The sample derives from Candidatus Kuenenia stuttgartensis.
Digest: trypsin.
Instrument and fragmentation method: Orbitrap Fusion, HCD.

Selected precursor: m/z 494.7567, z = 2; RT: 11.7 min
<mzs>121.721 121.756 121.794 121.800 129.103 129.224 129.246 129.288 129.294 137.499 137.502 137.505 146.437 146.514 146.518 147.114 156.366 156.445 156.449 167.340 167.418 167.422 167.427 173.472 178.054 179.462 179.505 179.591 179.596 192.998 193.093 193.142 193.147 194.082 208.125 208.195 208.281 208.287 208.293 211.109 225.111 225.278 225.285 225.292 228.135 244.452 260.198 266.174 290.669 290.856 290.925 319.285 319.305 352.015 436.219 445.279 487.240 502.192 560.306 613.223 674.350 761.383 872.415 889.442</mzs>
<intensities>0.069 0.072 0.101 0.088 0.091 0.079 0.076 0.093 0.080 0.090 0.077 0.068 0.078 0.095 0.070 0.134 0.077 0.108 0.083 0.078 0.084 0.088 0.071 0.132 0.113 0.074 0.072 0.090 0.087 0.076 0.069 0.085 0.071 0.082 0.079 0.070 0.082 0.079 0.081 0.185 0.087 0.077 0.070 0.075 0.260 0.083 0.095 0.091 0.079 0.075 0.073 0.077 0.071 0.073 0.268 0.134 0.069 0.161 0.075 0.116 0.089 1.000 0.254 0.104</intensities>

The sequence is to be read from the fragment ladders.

The precursor's neutral mass is 987.499 Da, given m/z 494.7567 and charge 2+.

Series: y; read from: C-terminus; start: water plus a proton (19.018):
y1 147.114: +128.096 = K
y2 260.198: +113.084 = L/I
y4 445.279: +185.081 = possibly A + N, or G + Q
y5 560.306: +115.027 = D
y6 674.350: +114.044 = N
y7 761.383: +87.033 = S
y8 889.442: +128.059 = Q
Remainder from the last y ion to MH+: 99.06 = V

So far the sequence reads VQSND{185.081}LK, with masses in place of the unread parts. L stands for leucine or isoleucine, which have the same mass.

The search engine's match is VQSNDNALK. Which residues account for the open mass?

NA weighs 185.080, for the gap of 185.081.
The whole peptide comes to 987.499 Da, against 987.499 measured.

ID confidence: 99%
Labelled peaks:
129.103 y1-H2O
147.114 y1
211.109 b2-NH3
228.135 b2
260.198 y2
436.219 y8-H2O++
445.279 y4
560.306 y5
674.350 y6
761.383 y7
872.415 y8-NH3
889.442 y8